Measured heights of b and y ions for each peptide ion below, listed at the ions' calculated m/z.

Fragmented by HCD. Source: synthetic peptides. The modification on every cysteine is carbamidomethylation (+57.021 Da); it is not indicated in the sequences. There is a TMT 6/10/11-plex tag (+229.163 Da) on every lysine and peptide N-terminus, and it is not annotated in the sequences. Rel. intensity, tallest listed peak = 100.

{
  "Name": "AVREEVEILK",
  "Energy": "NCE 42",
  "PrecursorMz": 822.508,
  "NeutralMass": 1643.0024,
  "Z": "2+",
  "mass_to_charge": [301.207, 376.276, 400.276, 489.360, 521.790, 556.377, 602.444, 622.874, 672.408, 685.419, 731.486, 814.462, 913.530, 1042.573, 1268.741],
  "rel": [41, 100, 35, 27, 14, 15, 8, 6, 5, 5, 6, 30, 6, 26, 7],
  "annotation": ["b1", "y1", "b2", "y2", "b7²⁺", "b3", "y3", "y8²⁺", "y9²⁺", "b4", "y4", "b5", "b6", "b7", "b9"]
}

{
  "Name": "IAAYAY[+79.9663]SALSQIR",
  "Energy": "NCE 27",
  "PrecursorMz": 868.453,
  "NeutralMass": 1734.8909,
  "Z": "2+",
  "mass_to_charge": [175.119, 288.203, 343.254, 414.291, 416.262, 485.328, 503.294, 616.378, 648.392, 687.415, 719.429, 962.459, 1017.477, 1088.514, 1120.528, 1233.612, 1251.577, 1322.614, 1393.651, 1448.702, 1561.786],
  "rel": [46, 16, 100, 55, 7, 53, 29, 10, 32, 6, 18, 8, 10, 26, 20, 22, 30, 22, 44, 4, 10],
  "annotation": ["y1", "y2", "b1", "b2", "y3", "b3", "y4", "y5", "b4", "y6", "b5", "b6", "y8", "y9", "b8", "b9", "y10", "y11", "y12", "b11", "b12"]
}

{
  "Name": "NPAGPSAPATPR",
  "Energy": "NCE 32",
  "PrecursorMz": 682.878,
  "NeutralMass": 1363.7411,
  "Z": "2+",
  "mass_to_charge": [175.119, 272.172, 344.213, 373.219, 441.266, 511.275, 512.303, 541.309, 569.324, 612.346, 699.378, 753.409, 796.431, 824.446, 853.453, 924.490, 992.536, 1021.543, 1093.584, 1190.637],
  "rel": [4, 8, 100, 2, 4, 9, 14, 10, 14, 3, 1, 4, 15, 19, 19, 6, 4, 80, 10, 1],
  "annotation": ["y1", "y2", "b1", "y3", "b2", "y11²⁺", "b3", "y5", "b4", "y6", "y7", "b6", "y8", "b7", "y9", "y10", "b9", "y11", "b10", "b11"]
}

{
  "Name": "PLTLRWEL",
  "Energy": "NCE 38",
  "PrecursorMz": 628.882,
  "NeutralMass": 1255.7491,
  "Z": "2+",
  "mass_to_charge": [132.102, 261.145, 405.774, 440.307, 498.813, 541.355, 563.335, 603.325, 654.439, 716.409, 817.457, 930.541],
  "rel": [12, 6, 100, 34, 18, 63, 51, 14, 34, 10, 29, 18],
  "annotation": ["y1", "y2", "b5²⁺", "b2", "b6²⁺", "b3", "b7²⁺", "y4", "b4", "y5", "y6", "y7"]
}

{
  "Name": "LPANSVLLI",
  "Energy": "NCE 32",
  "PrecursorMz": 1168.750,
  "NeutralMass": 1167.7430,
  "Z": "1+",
  "mass_to_charge": [245.186, 343.254, 440.307, 511.344, 625.387, 712.419, 811.488, 826.503, 924.572, 1037.656],
  "rel": [1, 100, 6, 18, 27, 56, 64, 15, 78, 41],
  "annotation": ["y2", "b1", "b2", "b3", "b4", "b5", "b6", "y8", "b7", "b8"]
}

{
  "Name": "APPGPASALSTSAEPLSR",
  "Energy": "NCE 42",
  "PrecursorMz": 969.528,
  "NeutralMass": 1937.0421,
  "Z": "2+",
  "mass_to_charge": [175.119, 262.151, 301.207, 375.235, 398.260, 472.288, 552.334, 601.330, 672.367, 693.865, 720.424, 759.400, 770.902, 807.456, 819.428, 860.447, 878.493, 947.479, 991.577, 1060.563, 1131.600, 1218.632, 1289.670, 1386.722, 1443.744, 1540.797, 1637.849],
  "rel": [33, 8, 83, 2, 16, 100, 10, 5, 7, 1, 2, 10, 2, 2, 10, 12, 3, 25, 2, 14, 11, 12, 6, 5, 9, 8, 5],
  "annotation": ["y1", "y2", "b1", "y3", "b2", "y4", "b4", "y5", "y6", "y14²⁺", "b6", "y7", "y16²⁺", "b7", "y17²⁺", "y8", "b8", "y9", "b9", "y10", "y11", "y12", "y13", "y14", "y15", "y16", "y17"]
}

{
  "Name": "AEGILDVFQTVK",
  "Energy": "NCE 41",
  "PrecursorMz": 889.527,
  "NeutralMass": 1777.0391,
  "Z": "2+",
  "mass_to_charge": [301.207, 376.276, 430.250, 475.344, 487.271, 576.392, 600.355, 704.450, 713.440, 828.466, 851.519, 927.535, 950.587, 1065.614, 1074.603, 1178.698, 1202.662, 1303.710, 1348.804, 1477.846],
  "rel": [28, 49, 33, 19, 52, 22, 43, 11, 17, 100, 14, 24, 10, 6, 10, 4, 6, 2, 2, 1],
  "annotation": ["b1", "y1", "b2", "y2", "b3", "y3", "b4", "y4", "b5", "b6", "y5", "b7", "y6", "y7", "b8", "y8", "b9", "b10", "y10", "y11"]
}

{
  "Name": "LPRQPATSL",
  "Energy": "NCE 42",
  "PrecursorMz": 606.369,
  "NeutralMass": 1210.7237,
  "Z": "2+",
  "mass_to_charge": [132.102, 219.134, 320.182, 343.254, 362.737, 391.219, 411.263, 446.782, 488.271, 497.306, 540.822, 596.408, 616.330, 724.467, 772.431, 821.519, 869.484, 892.557, 993.604],
  "rel": [15, 30, 7, 100, 22, 1, 9, 16, 18, 12, 11, 18, 4, 2, 2, 1, 46, 2, 2],
  "annotation": ["y1", "y2", "y3", "b1", "b4²⁺", "y4", "b5²⁺", "b6²⁺", "y5", "b7²⁺", "b8²⁺", "b3", "y6", "b4", "y7", "b5", "y8", "b6", "b7"]
}

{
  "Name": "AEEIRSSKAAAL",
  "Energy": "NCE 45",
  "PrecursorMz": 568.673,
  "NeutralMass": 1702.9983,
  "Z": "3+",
  "mass_to_charge": [132.102, 203.139, 301.207, 414.742, 430.250, 501.775, 516.822, 559.292, 573.364, 637.885, 672.377, 702.406, 789.503, 876.535, 1002.542],
  "rel": [17, 11, 25, 13, 58, 3, 23, 100, 28, 13, 34, 3, 6, 15, 8],
  "annotation": ["y1", "y2", "b1", "b5²⁺", "b2", "b7²⁺", "y8²⁺", "b3", "y9²⁺", "y10²⁺", "b4", "y11²⁺", "y6", "y7", "b7"]
}

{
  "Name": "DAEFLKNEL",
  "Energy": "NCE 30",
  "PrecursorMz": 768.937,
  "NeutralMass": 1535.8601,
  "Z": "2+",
  "mass_to_charge": [345.197, 416.234, 545.277, 581.847, 638.869, 692.345, 703.390, 732.445, 805.429, 845.529, 992.598, 1121.640, 1192.677],
  "rel": [56, 14, 16, 32, 30, 15, 100, 17, 11, 8, 18, 6, 23],
  "annotation": ["b1", "b2", "b3", "b6²⁺", "b7²⁺", "b4", "b8²⁺", "y4", "b5", "y5", "y6", "y7", "y8"]
}

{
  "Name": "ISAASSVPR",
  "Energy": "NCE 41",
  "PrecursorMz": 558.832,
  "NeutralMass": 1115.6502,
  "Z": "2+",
  "mass_to_charge": [175.119, 272.172, 343.254, 371.240, 430.286, 458.272, 501.323, 545.304, 572.361, 616.341, 659.393, 687.378, 746.425, 774.410, 845.493],
  "rel": [53, 73, 49, 9, 29, 8, 45, 10, 49, 13, 66, 22, 100, 91, 18],
  "annotation": ["y1", "y2", "b1", "y3", "b2", "y4", "b3", "y5", "b4", "y6", "b5", "y7", "b6", "y8", "b7"]
}

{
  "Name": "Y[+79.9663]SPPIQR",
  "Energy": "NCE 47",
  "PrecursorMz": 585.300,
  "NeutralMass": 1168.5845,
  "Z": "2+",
  "mass_to_charge": [175.119, 303.178, 416.262, 473.200, 513.314, 560.232, 610.367, 657.285, 697.399, 754.337, 867.422],
  "rel": [62, 16, 3, 28, 11, 100, 25, 13, 9, 1, 4],
  "annotation": ["y1", "y2", "y3", "b1", "y4", "b2", "y5", "b3", "y6", "b4", "b5"]
}

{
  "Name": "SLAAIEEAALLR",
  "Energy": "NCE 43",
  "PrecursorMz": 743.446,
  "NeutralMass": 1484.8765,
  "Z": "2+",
  "mass_to_charge": [175.119, 288.203, 317.202, 401.287, 430.286, 472.324, 501.323, 543.361, 572.361, 672.404, 685.445, 801.446, 814.487, 914.531, 943.530, 985.568, 1014.567, 1056.605, 1085.604, 1169.689, 1198.688, 1311.772],
  "rel": [100, 14, 84, 10, 45, 7, 57, 42, 89, 22, 47, 8, 32, 8, 21, 13, 16, 17, 12, 9, 2, 4],
  "annotation": ["y1", "y2", "b1", "y3", "b2", "y4", "b3", "y5", "b4", "y6", "b5", "y7", "b6", "y8", "b7", "y9", "b8", "y10", "b9", "y11", "b10", "b11"]
}